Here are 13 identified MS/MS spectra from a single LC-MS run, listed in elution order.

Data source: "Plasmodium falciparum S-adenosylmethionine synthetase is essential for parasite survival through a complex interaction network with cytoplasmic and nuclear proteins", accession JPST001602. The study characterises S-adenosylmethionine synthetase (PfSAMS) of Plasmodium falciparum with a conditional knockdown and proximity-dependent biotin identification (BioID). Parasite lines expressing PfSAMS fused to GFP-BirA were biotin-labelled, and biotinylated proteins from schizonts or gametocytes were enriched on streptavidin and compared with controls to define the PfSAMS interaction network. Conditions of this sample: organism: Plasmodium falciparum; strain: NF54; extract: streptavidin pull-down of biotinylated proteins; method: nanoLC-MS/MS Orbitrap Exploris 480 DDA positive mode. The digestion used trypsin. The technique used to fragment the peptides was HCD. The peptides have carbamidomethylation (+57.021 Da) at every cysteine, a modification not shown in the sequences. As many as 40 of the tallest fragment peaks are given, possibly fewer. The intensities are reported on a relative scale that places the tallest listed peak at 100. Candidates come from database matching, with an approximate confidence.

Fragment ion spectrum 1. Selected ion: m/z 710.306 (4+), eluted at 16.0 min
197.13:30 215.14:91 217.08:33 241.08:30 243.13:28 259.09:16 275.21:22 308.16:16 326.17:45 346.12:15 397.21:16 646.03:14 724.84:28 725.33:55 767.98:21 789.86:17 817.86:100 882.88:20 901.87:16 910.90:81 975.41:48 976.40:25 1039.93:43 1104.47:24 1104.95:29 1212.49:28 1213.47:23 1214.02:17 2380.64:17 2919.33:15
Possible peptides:
1. EITASEEEEGEGEGEREGEEEEEKK	90%
Fragment assignments: 215.14 (a2) | 217.08 (int SE) | 241.08 (int EE-H2O) | 243.13 (b2) | 259.09 (int EE) | 275.21 (y2) | 326.17 (b3-H2O) | 346.12 (int SEE) | 397.21 (b4-H2O) | 724.84 (y12++) | 817.86 (y14++) | 901.87 (y16-H2O++) | 910.90 (y16++) | 975.41 (y17++) | 1039.93 (y18++) | 1104.47 (y19++) | 1212.49 (y21++)

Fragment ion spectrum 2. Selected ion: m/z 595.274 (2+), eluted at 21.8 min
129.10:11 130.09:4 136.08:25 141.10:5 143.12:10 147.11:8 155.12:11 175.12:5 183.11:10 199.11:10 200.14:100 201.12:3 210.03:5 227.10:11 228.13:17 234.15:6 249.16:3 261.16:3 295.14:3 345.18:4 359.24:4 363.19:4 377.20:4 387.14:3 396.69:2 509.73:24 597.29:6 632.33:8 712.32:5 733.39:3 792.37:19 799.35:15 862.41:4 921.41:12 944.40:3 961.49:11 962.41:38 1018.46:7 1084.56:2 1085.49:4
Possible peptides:
1. NIYSDSFESK	99%
Fragment assignments: 129.10 (y1-H2O) | 130.09 (y1-NH3) | 136.08 (imm. Y) | 147.11 (y1) | 200.14 (a2) | 228.13 (b2) | 234.15 (y2) | 345.18 (y3-H2O) | 363.19 (y3) | 597.29 (y5) | 712.32 (y6) | 799.35 (y7) | 944.40 (y8-H2O) | 962.41 (y8)

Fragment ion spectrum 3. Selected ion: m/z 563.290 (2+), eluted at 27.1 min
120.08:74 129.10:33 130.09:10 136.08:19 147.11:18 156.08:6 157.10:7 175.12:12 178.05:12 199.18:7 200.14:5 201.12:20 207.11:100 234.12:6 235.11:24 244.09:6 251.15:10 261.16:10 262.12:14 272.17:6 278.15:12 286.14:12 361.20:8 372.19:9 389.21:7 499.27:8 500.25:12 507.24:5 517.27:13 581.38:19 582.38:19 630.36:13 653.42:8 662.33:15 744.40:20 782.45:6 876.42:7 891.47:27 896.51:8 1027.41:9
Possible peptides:
1. SFFNIQQNK	99%
Fragment assignments: 120.08 (imm. F) | 129.10 (y1-H2O) | 130.09 (y1-NH3) | 147.11 (y1) | 207.11 (a2) | 234.12 (int FN-CO) | 235.11 (b2) | 261.16 (y2) | 262.12 (int FN) | 372.19 (y3-NH3) | 499.27 (y4-H2O) | 500.25 (y4-NH3) | 517.27 (y4) | 630.36 (y5) | 744.40 (y6) | 891.47 (y7)

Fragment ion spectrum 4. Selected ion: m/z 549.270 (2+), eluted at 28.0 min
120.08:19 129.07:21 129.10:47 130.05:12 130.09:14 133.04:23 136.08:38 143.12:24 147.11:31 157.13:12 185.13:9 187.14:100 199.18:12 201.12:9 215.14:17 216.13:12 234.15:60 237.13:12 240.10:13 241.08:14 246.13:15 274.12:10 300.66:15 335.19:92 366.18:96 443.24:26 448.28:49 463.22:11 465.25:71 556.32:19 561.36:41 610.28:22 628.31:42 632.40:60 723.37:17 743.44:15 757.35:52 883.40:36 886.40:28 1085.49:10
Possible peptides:
1. TLCLFNDSK	99%
Fragment assignments: 120.08 (imm. F) | 129.10 (y1-H2O) | 130.09 (y1-NH3) | 133.04 (imm. C(cam)) | 147.11 (y1) | 187.14 (a2) | 215.14 (b2) | 216.13 (y2-H2O) | 234.15 (y2) | 463.22 (y4) | 610.28 (y5) | 723.37 (y6) | 883.40 (y7)

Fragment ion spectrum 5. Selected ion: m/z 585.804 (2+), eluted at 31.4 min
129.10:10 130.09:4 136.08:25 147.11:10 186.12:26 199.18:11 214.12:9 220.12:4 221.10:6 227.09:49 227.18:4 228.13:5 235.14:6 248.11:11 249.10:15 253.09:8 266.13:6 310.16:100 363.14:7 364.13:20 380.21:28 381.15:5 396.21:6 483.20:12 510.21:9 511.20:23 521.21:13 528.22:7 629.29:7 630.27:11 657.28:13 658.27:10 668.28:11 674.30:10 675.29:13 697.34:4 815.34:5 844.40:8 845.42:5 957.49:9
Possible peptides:
1. NVIFCNYLK	99%
Fragment assignments: 129.10 (y1-H2O) | 130.09 (y1-NH3) | 136.08 (imm. Y) | 147.11 (y1) | 186.12 (a2) | 214.12 (b2) | 697.34 (y5) | 844.40 (y6) | 957.49 (y7)

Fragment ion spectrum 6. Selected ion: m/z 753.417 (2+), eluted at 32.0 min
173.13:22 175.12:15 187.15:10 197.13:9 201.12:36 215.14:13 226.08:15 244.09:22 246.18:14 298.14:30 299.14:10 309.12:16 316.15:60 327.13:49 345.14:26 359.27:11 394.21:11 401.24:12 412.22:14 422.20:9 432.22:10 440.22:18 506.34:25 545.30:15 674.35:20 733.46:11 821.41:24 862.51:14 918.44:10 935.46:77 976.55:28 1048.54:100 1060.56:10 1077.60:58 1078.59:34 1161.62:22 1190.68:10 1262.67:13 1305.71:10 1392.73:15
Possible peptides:
1. ISDITNEQVFLVK	99%
Fragment assignments: 173.13 (a2) | 201.12 (b2) | 246.18 (y2) | 298.14 (b3-H2O) | 316.15 (b3) | 359.27 (y3) | 506.34 (y4) | 733.46 (y6) | 862.51 (y7) | 976.55 (y8) | 1060.56 (y9-NH3) | 1077.60 (y9) | 1190.68 (y10) | 1305.71 (y11) | 1392.73 (y12)
Probably co-isolated: ENTIINFEIQER, charge 2, m/z 753.39; its peaks: 175.12 (y1) | 244.09 (b2) | 345.14 (b3) | 432.22 (y3) | 545.30 (y4) | 674.35 (y5) | 821.41 (y6) | 935.46 (y7) | 1048.54 (y8) | 1262.67 (y10)

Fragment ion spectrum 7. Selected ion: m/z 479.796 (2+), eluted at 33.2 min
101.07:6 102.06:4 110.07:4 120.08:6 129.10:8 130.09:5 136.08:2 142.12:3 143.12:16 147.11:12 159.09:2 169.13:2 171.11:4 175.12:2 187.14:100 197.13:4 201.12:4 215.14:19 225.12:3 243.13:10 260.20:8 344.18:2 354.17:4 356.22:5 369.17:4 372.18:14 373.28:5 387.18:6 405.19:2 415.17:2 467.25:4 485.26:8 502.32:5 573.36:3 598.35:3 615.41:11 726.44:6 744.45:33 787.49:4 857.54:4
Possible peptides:
1. TLELELIK	99%
Fragment assignments: 102.06 (imm. E) | 129.10 (y1-H2O) | 130.09 (y1-NH3) | 147.11 (y1) | 187.14 (a2) | 197.13 (b2-H2O) | 215.14 (b2) | 225.12 (int LE-H2O) | 243.13 (int LE) | 260.20 (y2) | 344.18 (b3) | 354.17 (int ELE-H2O) | 356.22 (int LEL) | 372.18 (int ELE) | 373.28 (y3) | 485.26 (int LELE) | 502.32 (y4) | 615.41 (y5) | 726.44 (y6-H2O) | 744.45 (y6) | 857.54 (y7)

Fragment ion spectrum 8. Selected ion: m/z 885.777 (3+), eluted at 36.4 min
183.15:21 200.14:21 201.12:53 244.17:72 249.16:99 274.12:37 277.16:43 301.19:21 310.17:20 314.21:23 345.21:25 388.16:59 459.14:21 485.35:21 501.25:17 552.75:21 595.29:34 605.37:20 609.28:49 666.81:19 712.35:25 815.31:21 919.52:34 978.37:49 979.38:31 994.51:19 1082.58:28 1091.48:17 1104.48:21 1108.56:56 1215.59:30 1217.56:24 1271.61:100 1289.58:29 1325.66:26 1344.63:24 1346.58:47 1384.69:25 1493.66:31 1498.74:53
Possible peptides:
1. IPSYNIHYDNINEYSNIFLTPK	90%
Fragment assignments: 183.15 (a2) | 244.17 (y2) | 345.21 (y3) | 605.37 (y5) | 609.28 (b10++) | 919.52 (y8) | 1082.58 (y9) | 1217.56 (b10) | 1271.61 (y21++) | 1325.66 (y11)
Probably co-isolated: ICNLYNDDLLDIYK, charge 2, m/z 886.43; its peaks: 274.12 (b2) | 310.17 (y2) | 388.16 (b3) | 501.25 (b4) | 994.51 (y8) | 1108.56 (y9) | 1498.74 (y12)

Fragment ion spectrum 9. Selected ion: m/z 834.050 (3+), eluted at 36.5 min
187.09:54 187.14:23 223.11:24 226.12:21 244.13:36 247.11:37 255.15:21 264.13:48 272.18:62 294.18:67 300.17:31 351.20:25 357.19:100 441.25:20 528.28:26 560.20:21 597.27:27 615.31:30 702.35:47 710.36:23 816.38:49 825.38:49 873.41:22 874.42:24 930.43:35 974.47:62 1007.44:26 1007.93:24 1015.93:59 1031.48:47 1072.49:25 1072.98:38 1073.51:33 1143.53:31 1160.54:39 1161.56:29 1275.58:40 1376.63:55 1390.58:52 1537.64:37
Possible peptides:
1. GLWLSYDKFDDETNNSSSFFK	99%
Fragment assignments: 244.13 (int DK) | 272.18 (int LW-CO) | 294.18 (y2) | 300.17 (int LW) | 357.19 (b3) | 441.25 (y3) | 528.28 (y4) | 615.31 (y5) | 702.35 (y6) | 816.38 (y7) | 930.43 (y8) | 1007.44 (y17-NH3++) | 1015.93 (y17++) | 1031.48 (y9) | 1072.49 (y18++) | 1072.98 (y18++ 13C) | 1160.54 (y10) | 1390.58 (y12) | 1537.64 (y13)
Probably co-isolated: QYTDSVTYLMDGFK, charge 2, m/z 834.39; its peaks: 351.20 (y3) | 597.27 (y5) | 710.36 (y6) | 974.47 (y8)

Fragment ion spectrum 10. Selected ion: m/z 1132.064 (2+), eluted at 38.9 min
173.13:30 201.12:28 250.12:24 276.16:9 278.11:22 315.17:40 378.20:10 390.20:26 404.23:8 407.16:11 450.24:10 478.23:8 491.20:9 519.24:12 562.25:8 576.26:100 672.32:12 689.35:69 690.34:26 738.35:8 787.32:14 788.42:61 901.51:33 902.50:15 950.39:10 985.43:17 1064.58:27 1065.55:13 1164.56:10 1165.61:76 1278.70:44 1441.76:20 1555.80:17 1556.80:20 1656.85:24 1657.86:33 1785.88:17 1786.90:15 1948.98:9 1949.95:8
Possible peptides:
1. SLNYETNYITYIVIGENEK	99%
Fragment assignments: 173.13 (a2) | 201.12 (b2) | 250.12 (int NY-CO) | 276.16 (y2) | 278.11 (int NY) | 315.17 (b3) | 378.20 (int YIT) | 390.20 (y3) | 407.16 (int NYE) | 450.24 (a4) | 478.23 (b4) | 519.24 (y4) | 576.26 (y5) | 672.32 (y6-NH3) | 689.35 (y6) | 788.42 (y7) | 901.51 (y8) | 985.43 (b8) | 1064.58 (y9) | 1165.61 (y10) | 1278.70 (y11) | 1441.76 (y12) | 1555.80 (y13) | 1556.80 (y13 13C) | 1656.85 (y14) | 1657.86 (y14 13C) | 1785.88 (y15) | 1948.98 (y16)

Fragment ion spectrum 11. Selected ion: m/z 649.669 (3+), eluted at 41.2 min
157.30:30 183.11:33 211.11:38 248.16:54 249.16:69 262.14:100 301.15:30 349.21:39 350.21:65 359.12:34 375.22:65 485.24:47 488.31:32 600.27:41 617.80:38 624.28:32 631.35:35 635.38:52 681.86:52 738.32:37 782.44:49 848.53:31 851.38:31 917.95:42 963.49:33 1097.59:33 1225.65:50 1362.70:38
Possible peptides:
1. INDELHELSNFFLIDK	99%
Fragment assignments: 211.11 (b2-NH3) | 262.14 (y2) | 375.22 (y3) | 488.31 (y4) | 635.38 (y5) | 681.86 (y11++) | 782.44 (y6) | 851.38 (b7) | 1225.65 (y10) | 1362.70 (y11)

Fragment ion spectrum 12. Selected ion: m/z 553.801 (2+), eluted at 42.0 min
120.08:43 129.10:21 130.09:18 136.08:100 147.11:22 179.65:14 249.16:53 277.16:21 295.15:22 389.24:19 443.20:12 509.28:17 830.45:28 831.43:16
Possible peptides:
1. IYFFFLEK	95%
Fragment assignments: 120.08 (imm. F) | 129.10 (y1-H2O) | 130.09 (y1-NH3) | 136.08 (imm. Y) | 147.11 (y1) | 249.16 (a2) | 277.16 (b2) | 295.15 (int FF) | 389.24 (y3) | 830.45 (y6) | 831.43 (b6)

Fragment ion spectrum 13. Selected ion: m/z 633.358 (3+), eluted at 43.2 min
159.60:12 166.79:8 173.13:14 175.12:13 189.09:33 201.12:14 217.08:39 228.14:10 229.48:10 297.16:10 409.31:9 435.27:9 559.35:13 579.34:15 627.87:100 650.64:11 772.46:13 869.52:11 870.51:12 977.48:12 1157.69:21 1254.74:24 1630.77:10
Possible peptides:
1. SEINSLPPYLIVHFLR	90%
Fragment assignments: 173.13 (int SL-CO) | 175.12 (y1) | 189.09 (a2) | 201.12 (int SL) | 217.08 (b2) | 228.14 (int IN) | 435.27 (y3) | 579.34 (y9++) | 627.87 (y10++) | 1157.69 (y9) | 1254.74 (y10)